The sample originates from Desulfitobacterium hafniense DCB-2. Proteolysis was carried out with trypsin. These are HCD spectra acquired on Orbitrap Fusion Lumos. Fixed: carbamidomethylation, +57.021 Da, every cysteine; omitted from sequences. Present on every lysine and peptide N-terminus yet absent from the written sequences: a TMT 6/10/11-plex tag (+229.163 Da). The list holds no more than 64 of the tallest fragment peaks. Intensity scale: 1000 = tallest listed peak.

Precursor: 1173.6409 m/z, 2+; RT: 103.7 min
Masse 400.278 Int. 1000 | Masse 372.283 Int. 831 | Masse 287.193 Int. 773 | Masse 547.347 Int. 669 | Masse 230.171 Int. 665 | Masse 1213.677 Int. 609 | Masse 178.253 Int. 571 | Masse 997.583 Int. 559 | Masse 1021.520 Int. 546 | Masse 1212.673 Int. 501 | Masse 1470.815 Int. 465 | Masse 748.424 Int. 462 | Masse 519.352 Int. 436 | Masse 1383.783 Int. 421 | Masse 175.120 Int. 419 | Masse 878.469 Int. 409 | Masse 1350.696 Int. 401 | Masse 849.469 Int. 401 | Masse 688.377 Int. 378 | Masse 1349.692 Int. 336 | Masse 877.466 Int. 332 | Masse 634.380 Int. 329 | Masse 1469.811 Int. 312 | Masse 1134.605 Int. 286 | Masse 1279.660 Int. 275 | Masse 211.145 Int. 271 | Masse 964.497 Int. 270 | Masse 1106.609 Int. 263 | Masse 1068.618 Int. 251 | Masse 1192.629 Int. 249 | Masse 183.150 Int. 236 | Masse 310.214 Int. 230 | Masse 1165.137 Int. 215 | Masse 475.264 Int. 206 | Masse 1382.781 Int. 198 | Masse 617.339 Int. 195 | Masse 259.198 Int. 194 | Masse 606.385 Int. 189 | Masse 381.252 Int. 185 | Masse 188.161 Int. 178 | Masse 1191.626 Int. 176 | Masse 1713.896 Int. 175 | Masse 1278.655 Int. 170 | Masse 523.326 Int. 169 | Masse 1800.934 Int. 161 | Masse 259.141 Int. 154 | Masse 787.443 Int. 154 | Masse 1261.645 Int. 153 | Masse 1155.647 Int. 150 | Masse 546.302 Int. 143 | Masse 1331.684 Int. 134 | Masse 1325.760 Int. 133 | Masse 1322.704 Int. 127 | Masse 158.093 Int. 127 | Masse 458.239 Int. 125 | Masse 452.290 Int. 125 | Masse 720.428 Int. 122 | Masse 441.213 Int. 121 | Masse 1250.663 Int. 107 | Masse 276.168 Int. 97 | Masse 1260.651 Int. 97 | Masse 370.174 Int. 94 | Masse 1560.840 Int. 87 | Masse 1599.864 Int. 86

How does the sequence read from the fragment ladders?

Precursor at m/z 1173.6409 and 2+, hence neutral mass 2345.267 Da.

y series, reading in from the C-terminus, initial value water plus a proton (19.018):
y1 175.120: +156.102 = R
y2 276.168: +101.048 = T
y4 475.264: +199.096 = a gap that fits A + Q (order open)
y5 546.302: +71.038 = A
y6 617.339: +71.037 = A
y7 688.377: +71.038 = A
y8 787.443: +99.066 = V
y10 997.583: +210.140 = a gap that fits L/I + P (order open)
y11 1068.618: +71.035 = A
y12 1155.647: +87.029 = S
y13 1212.673: +57.026 = G
y14 1325.760: +113.087 = L/I
y15 1382.781: +57.021 = G
y16 1469.811: +87.030 = S
From the end of the y ladder to the whole peptide (MH+): 876.46 = a gap, not read here

b series, N-terminal residue first, counted from a proton (1.007):
b1 287.193: +286.186 = G with the terminal +229.16
b2 400.278: +113.085 = L/I
b3 547.347: +147.069 = F
b4 634.380: +87.033 = S
b5 748.424: +114.044 = N
b6 877.466: +129.042 = E
b7 964.497: +87.031 = S
b8 1021.520: +57.023 = G
b9 1134.605: +113.085 = L/I
b10 1191.626: +57.021 = G
b11 1278.655: +87.029 = S
b12 1349.692: +71.037 = A

Combined: GLFSNESGLGSA[gap 210.140]VAAA[gap 199.096]TR. These steps give only the mass of each gap. L is written for L/I.

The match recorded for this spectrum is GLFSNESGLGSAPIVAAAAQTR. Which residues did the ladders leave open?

PI accounts for the 210.140 gap (calc. 210.137).
AQ accounts for the 199.096 gap (calc. 199.096).
Peptide mass: 2345.254 Da (calculated).

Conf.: firm, 99%
What each peak is:
- y1-17, 158.093
- y1, 175.120
- int(PI-28), 183.150
- int(PI), 211.145
- cleaved tag, 230.171
- y2-17, 259.141
- a1, 259.198
- y2, 276.168
- b1, 287.193
- int(PIV), 310.214
- a2, 372.283
- int(APIV), 381.252
- b2, 400.278
- int(PIVAA), 452.290
- y4-17, 458.239
- y4, 475.264
- a3, 519.352
- int(PIVAAA), 523.326
- y5, 546.302
- b3, 547.347
- a4, 606.385
- y6, 617.339
- b4, 634.380
- y7, 688.377
- a5, 720.428
- b5, 748.424
- y8, 787.443
- a6, 849.469
- b6, 877.466
- b7, 964.497
- y10, 997.583
- b8, 1021.520
- y11, 1068.618
- a9, 1106.609
- b9, 1134.605
- y12, 1155.647
- b10, 1191.626
- b10 isotope, 1192.629
- y13, 1212.673
- y13 isotope, 1213.677
- a11, 1250.663
- b11-18, 1260.651
- b11, 1278.655
- y14, 1325.760
- b12-18, 1331.684
- b12, 1349.692
- b12 isotope, 1350.696
- y15, 1382.781
- y16, 1469.811
- y16 isotope, 1470.815